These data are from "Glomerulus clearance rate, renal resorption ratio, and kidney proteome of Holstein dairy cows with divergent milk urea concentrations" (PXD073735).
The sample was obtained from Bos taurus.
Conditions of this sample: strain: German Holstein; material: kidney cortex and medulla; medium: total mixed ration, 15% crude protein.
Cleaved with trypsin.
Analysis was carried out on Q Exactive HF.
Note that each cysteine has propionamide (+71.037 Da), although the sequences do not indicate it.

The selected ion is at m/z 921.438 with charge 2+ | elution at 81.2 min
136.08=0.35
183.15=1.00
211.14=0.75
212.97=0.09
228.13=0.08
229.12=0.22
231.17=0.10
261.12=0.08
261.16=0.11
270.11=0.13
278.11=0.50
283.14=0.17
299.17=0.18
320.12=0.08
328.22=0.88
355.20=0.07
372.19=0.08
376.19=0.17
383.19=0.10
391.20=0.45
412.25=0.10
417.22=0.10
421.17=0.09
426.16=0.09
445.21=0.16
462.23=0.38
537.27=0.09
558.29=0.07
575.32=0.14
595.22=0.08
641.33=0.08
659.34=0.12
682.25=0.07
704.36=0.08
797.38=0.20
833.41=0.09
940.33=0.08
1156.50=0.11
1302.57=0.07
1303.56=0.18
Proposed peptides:
1. YNLAIEESCTFGDPIV - very strong
Elemental formula: C82H124N18O28S
Share of listed intensity explained: 72%
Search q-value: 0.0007
Source protein: Cathepsin Z (CTSZ, P05689)
Position in protein: 289-304
Taxon: Bos taurus
Measured neutral mass: 1840.861 Da
Stretches of unproven order: Y1-N2, S8-D13, I15-V16
Identified fragments:
136.08: immonium Y
183.15: internal PI-CO
211.14: internal PI
228.13: internal NL
231.17: y2
270.11: internal GDP
278.11: b2
299.17: internal NLA
320.12: internal FGD
328.22: y3
383.19: internal GDPI
391.20: b3
412.25: internal NLAI
421.17: internal TFGD
445.21: b4-NH3
462.23: b4
558.29: b5-NH3
575.32: b5
704.36: b6
833.41: b7
Probably mixed in: IDFYFDENPYFENK/2 at m/z 920.91, with b2 229.12, y2 261.16, b3 376.19, y4 537.27, y6 797.38, y10 1302.57